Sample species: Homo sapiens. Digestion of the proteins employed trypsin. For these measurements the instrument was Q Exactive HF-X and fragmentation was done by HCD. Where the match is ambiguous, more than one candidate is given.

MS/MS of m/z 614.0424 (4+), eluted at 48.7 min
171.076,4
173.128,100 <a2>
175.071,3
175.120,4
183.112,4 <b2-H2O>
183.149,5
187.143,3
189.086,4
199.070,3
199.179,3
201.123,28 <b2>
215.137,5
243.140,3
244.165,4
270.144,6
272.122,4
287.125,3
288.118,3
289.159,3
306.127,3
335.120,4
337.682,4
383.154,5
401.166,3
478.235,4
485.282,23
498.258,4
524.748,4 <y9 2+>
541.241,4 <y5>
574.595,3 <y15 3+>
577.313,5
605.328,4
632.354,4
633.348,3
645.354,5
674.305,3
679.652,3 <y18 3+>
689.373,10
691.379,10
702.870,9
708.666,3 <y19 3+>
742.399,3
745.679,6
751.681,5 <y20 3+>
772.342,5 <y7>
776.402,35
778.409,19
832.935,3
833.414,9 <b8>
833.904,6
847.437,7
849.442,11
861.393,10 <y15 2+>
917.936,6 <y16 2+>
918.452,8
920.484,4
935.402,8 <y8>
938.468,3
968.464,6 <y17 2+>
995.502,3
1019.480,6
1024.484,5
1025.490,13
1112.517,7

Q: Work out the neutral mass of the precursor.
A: The calculation (m/z − 1.00728) × 4 returns 2452.140 Da.

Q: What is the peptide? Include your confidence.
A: SLESTTLTEKEGEIYCKGCYAK
Confidence: 0.99

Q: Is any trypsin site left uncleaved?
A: The chain stayed uncut after K10 and K17, which makes 2.